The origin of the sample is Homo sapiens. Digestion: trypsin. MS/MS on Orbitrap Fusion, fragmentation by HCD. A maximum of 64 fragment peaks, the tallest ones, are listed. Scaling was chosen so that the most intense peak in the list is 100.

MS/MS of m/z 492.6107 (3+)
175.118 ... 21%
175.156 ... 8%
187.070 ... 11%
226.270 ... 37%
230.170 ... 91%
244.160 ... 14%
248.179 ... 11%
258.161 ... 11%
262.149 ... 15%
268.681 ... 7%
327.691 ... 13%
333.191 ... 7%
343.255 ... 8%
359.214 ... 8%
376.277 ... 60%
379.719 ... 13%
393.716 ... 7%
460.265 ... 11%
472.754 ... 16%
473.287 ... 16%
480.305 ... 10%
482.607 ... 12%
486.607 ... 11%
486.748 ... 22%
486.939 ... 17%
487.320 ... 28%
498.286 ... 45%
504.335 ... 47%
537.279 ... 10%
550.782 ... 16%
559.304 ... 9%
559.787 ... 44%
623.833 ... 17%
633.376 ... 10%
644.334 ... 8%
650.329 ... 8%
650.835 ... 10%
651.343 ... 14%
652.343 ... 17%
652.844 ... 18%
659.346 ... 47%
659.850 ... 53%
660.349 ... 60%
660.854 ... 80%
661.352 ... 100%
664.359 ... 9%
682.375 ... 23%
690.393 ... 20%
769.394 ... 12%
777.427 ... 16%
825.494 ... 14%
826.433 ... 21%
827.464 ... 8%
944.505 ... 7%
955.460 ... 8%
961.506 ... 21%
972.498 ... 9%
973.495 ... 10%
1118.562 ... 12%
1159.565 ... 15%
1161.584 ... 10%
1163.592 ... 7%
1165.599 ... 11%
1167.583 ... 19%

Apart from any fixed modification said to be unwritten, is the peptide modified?
Yes, a TMT 6/10/11-plex tag on the N-terminus and a TMT 6/10/11-plex tag on K9.

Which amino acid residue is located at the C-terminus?
Lysine, i.e. K.

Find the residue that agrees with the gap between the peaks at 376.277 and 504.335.
Measured gap 128.058 versus residue mass 128.059: a match to glutamine (Q).

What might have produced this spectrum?
[+229.1629]-ERPSSGEQK[+229.1629] [confident, 99%]

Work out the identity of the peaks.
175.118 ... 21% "none"
175.156 ... 8% "none"
187.070 ... 11% "none"
226.270 ... 37% "none"
230.170 ... 91% "cleaved tag"
244.160 ... 14% "y2-NH3++"
248.179 ... 11% "none"
258.161 ... 11% "b2++"
262.149 ... 15% "none"
268.681 ... 7% "none"
327.691 ... 13% "none"
333.191 ... 7% "none"
343.255 ... 8% "none"
359.214 ... 8% "b1+"
376.277 ... 60% "y1+"
379.719 ... 13% "none"
393.716 ... 7% "b5++"
460.265 ... 11% "none"
472.754 ... 16% "y7-NH3++"
473.287 ... 16% "none"
480.305 ... 10% "none"
482.607 ... 12% "none"
486.607 ... 11% "p-H2O+++"
486.748 ... 22% "b7++"
486.939 ... 17% "p-NH3+++"
487.320 ... 28% "a2+"
498.286 ... 45% "b2-NH3+"
504.335 ... 47% "y2+"
537.279 ... 10% "none"
550.782 ... 16% "b8++"
559.304 ... 9% "y8++"
559.787 ... 44% "none"
623.833 ... 17% "none"
633.376 ... 10% "y3+"
644.334 ... 8% "none"
650.329 ... 8% "none"
650.835 ... 10% "none"
651.343 ... 14% "none"
652.343 ... 17% "none"
652.844 ... 18% "none"
659.346 ... 47% "none"
659.850 ... 53% "none"
660.349 ... 60% "none"
660.854 ... 80% "none"
661.352 ... 100% "none"
664.359 ... 9% "none"
682.375 ... 23% "b4-NH3+"
690.393 ... 20% "y4+"
769.394 ... 12% "b5-NH3+"
777.427 ... 16% "y5+"
825.494 ... 14% "none"
826.433 ... 21% "b6-NH3+"
827.464 ... 8% "none"
944.505 ... 7% "y7-NH3+"
955.460 ... 8% "b7-NH3+"
961.506 ... 21% "y7+"
972.498 ... 9% "b7+"
973.495 ... 10% "b7+ iso1"
1118.562 ... 12% "none"
1159.565 ... 15% "none"
1161.584 ... 10% "none"
1163.592 ... 7% "none"
1165.599 ... 11% "none"
1167.583 ... 19% "none"

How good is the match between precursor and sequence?
The deviation from the calculated m/z of 492.6121 is -2.9 ppm.

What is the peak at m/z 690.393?
m/z 690.393 is identified as y4+, representing the last 4 residues (GEQK), charge 1+.

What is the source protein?
Nipped-B-like protein (NIPBL, Q6KC79), residues 879 to 887.

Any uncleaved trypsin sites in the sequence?
Missed cleavages: none.